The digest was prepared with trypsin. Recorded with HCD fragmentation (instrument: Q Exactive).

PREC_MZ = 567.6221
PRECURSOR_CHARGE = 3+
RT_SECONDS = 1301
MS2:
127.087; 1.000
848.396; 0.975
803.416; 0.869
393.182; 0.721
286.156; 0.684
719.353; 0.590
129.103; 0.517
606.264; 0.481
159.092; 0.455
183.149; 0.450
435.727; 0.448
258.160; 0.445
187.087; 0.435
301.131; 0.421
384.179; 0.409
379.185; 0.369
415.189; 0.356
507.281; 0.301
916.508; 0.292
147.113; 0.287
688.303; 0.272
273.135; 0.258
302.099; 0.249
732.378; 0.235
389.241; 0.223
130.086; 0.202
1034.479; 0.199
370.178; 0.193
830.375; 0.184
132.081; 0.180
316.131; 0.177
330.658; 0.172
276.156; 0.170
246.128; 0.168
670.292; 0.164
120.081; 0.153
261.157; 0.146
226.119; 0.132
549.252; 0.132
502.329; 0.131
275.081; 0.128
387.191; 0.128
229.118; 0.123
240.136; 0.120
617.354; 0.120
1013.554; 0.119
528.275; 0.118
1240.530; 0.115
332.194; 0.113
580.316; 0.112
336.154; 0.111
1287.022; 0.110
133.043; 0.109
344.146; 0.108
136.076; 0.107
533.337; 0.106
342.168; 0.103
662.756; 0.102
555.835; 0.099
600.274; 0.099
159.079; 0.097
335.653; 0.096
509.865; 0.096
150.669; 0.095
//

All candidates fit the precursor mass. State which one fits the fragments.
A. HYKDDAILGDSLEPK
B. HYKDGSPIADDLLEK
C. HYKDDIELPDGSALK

B. Matches among the b and y ions: 2 for A, 14 for B and 2 for C.

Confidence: 99%
Fragment assignments: 147.113 y1 | 276.156 y2 | 389.241 y3 | 502.329 y4 | 617.354 y5 | 732.378 y6 | 803.416 y7 | 916.508 y8 | 1013.554 y9 | 507.281 y9 2+ | 301.131 b2 | 688.303 b6 | 393.182 b7 2+ | 600.274 b11 2+ | 129.103 y1-H2O | 130.086 y1-NH3 | 670.292 b6-H2O | 335.653 b6-H2O 2+ | 384.179 b7-H2O 2+ | 273.135 a2 | 302.099 internal-ADD | 344.146 internal-DDL | 136.076 imm(Y)
Likely also present: VWELGGC[Carbamidomethyl]ANK (2+), giving 261.157 y2 | 286.156 b2 | 332.194 y3 | 606.264 y6 | 719.353 y7 | 848.396 y8 | 1034.479 y9